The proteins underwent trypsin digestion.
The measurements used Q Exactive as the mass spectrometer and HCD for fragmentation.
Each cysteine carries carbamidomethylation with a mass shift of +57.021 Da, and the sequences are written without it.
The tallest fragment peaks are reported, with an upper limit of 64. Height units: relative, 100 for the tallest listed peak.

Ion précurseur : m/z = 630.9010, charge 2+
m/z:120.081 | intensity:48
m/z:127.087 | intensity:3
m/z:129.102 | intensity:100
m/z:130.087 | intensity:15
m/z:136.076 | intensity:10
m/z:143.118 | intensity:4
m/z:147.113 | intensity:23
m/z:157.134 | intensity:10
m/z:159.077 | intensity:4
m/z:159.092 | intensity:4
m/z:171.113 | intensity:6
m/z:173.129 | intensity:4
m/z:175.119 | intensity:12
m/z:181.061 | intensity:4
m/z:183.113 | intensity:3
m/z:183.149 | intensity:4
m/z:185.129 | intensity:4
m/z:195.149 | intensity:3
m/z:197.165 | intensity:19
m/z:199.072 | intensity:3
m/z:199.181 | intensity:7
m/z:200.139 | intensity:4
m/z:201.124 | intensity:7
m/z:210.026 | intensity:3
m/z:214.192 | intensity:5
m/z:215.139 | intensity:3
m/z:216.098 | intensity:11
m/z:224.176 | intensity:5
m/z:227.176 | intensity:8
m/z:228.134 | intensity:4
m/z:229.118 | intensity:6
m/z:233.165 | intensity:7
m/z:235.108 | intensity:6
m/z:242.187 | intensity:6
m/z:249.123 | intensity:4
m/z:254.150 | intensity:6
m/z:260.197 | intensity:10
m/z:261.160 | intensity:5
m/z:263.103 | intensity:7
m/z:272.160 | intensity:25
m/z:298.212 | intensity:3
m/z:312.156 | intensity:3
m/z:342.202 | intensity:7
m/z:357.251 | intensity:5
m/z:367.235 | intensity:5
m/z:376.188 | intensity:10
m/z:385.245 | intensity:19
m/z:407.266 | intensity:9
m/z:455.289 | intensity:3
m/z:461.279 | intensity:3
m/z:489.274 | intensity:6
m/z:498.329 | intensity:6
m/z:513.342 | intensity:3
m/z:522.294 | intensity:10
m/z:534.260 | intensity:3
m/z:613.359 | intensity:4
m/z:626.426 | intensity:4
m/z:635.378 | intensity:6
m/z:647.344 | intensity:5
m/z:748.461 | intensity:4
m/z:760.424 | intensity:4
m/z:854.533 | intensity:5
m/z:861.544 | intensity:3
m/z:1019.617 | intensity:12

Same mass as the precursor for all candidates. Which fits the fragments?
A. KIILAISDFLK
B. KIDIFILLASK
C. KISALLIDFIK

Option: C; peptide: KISALLIDFIK.

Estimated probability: 0.99
Interpreted peaks:
y_1 147.113
y_2 260.197
y_3 407.266
y_4 522.294
y_5 635.378
y_6 748.461
y_7 861.544
y_9 1019.617
b_2 242.187
b_5 513.342
b_6 626.426
b_8 854.533
y_1-H2O 129.102
y_1-NH3 130.087
b_2-H2O 224.176
a_2 214.192
internal ISA-H2O 254.150
internal ISA 272.160
internal ALL 298.212
internal LID 342.202
internal IDF 376.188
internal ISAL 385.245
internal LLID 455.289
internal LIDF 489.274
immonium F 120.081